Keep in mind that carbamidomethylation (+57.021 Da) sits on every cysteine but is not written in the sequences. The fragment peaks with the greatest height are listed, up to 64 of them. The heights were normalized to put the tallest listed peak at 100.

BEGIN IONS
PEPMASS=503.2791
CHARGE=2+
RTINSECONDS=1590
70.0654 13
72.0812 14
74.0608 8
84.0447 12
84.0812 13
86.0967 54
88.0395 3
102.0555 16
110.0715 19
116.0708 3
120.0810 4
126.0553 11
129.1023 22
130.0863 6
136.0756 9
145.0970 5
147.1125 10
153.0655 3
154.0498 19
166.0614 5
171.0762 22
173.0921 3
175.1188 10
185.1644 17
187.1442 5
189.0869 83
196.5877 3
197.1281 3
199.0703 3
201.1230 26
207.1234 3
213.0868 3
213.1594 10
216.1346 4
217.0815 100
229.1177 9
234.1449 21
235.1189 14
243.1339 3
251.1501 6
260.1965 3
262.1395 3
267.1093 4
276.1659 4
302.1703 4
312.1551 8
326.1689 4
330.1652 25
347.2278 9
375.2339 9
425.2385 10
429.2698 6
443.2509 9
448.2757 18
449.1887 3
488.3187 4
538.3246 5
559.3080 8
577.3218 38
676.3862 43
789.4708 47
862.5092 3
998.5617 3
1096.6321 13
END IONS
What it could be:
* SELVETISK: 0.99
Calculated monoisotopic mass: 1004.5390 Da | Error: +4.6 ppm | Explained intensity: 73% | Measured neutral mass: 1004.544 Da | Residues the ladder does not order: S1-E2
Assignments: 147.1125 is y1 | 234.1449 is y2 | 347.2278 is y3 | 448.2757 is y4 | 577.3218 is y5 | 676.3862 is y6 | 789.4708 is y7 | 217.0815 is b2 | 330.1652 is b3 | 129.1023 is y1-H2O | 130.0863 is y1-NH3 | 216.1346 is y2-H2O | 559.3080 is y5-H2O | 199.0703 is b2-H2O | 312.1551 is b3-H2O | 189.0869 is a2 | 302.1703 is a3 | 185.1644 is internal LV-CO | 201.1230 is internal IS | 213.1594 is internal LV | 229.1177 is internal VE | 243.1339 is internal EL | 443.2509 is internal LVET | 72.0812 is imm V | 74.0608 is imm T | 84.0447 is imm E-H2O | 84.0812 is imm K-NH3 | 86.0967 is imm L/I | 102.0555 is imm E

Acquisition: The analysed material came from Sordaria macrospora. Experimental condition: strain: R19027 (wild type); genotype: wild type; genome: PRJNA391581; material: mycelium; time: 7 days; medium: BMM liquid medium; method: trypsin digestion, pH 8. The sample was digested using trypsin.